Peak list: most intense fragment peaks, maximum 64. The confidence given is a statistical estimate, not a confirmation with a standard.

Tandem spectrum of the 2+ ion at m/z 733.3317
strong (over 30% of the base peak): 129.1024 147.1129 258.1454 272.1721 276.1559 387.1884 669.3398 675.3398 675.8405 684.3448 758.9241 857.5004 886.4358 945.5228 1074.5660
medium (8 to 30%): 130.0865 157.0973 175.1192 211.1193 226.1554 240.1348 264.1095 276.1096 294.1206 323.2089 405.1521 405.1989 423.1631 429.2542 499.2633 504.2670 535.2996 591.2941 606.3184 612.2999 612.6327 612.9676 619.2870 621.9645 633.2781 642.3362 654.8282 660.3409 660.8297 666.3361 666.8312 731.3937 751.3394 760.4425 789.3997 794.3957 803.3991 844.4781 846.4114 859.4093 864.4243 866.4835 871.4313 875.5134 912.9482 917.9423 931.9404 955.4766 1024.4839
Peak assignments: -
Interpretation: unassigned
Neutral mass: 1464.649 Da

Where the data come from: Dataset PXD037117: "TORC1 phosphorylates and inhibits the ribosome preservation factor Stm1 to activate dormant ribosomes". Species listed for the study: Saccharomyces cerevisiae and Homo sapiens. Recorded for this sample: extract: phosphopeptides (Fe(III)-IMAC enrichment). Tandem mass spectra were obtained on Orbitrap Fusion Lumos.